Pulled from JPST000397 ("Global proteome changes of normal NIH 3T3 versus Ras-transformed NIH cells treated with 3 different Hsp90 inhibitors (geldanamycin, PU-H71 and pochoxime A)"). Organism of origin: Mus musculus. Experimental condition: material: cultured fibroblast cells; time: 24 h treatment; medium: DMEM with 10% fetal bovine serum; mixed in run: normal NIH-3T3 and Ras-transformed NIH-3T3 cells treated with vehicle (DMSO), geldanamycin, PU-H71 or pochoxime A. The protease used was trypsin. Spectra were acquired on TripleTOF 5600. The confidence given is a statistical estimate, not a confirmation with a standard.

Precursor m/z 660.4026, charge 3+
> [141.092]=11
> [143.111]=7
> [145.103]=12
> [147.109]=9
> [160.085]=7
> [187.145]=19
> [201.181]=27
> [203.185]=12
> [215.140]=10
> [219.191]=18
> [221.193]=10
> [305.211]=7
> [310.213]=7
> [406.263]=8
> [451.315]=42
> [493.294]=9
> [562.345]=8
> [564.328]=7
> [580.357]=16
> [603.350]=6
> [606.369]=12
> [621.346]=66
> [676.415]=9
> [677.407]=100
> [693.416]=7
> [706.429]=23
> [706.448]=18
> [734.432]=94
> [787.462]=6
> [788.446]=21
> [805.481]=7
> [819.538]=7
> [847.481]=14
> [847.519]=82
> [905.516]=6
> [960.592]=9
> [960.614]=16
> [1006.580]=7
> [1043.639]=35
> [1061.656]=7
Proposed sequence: (itraq8)-TGTGLLLTLQPEK(itraq8)
Confidence in the match: high, 99%
Modifications: an iTRAQ 8-plex tag on the N-terminus and an iTRAQ 8-plex tag on K13
Elemental formula: C75[13C]14H155N21[15N]2O26
Calculated monoisotopic mass: 1978.1924 Da
Share of listed intensity explained: 70%
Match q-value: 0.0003
Source protein: Lysosomal acid glucosylceramidase (Gba1, P17439)
Position in protein: 80-92
Protein's organism: Mus musculus
Observed mass: 1978.186 Da
Residues the ladder does not order: G2-T3
Assignments:
int LT-28	187.145
int LT	215.140
whole tag	305.211
b1	406.263
y1	451.315
y2-18	562.345
b3	564.328
y2	580.357
b4-18	603.350
b4	621.346
y3	677.407
b5	734.432
y12^2	787.462
y4-17	788.446
y4	805.481
b6	847.519
b7	960.614
b8-18	1043.639
b8	1061.656